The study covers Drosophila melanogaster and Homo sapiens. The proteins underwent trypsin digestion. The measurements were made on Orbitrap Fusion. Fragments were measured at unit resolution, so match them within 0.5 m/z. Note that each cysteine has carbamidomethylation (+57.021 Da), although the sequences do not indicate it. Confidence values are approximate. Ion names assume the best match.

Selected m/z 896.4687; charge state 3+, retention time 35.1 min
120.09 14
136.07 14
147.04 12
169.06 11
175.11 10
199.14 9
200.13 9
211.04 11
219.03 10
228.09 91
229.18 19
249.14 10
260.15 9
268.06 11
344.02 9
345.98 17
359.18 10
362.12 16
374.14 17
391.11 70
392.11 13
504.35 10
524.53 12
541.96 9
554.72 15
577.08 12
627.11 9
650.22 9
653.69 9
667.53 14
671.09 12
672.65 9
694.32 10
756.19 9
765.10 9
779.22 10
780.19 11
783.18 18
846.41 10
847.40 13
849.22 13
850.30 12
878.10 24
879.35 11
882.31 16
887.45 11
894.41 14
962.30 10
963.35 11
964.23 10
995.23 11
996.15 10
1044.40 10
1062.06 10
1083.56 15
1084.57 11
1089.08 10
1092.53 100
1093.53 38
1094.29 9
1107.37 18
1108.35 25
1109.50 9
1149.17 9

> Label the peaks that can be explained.
y19++ 1092.53
b2 228.09
b3 391.11
y9 1108.35
y6 783.18
b3-NH3 374.14
y7 882.31
y3 362.12
y9++ 554.72
Y immonium 136.07
F immonium 120.09
y15++ or b16-H2O++ 894.41
b15++ 847.40
b3 isotope 392.11
y1 147.04
b2-NH3 211.04
b4 504.35
y9 isotope 1109.50
y20++ 1149.17

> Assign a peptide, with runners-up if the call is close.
{"INYLPAVEDSIHNILLVCNFSQK": "99%"}

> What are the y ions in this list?
y1, y3, y6, y7, y9, y19 and y20.

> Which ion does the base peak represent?
m/z: 1092.53 | Ion: y19++ | Description: the last 19 residues (PAVEDSIHNILLVCNFSQK), charge 2+

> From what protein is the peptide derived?
Patronin (Patronin, A1ZAU8, Drosophila melanogaster), residues 232 to 254; the same sequence is also encoded elsewhere (other genes: 1).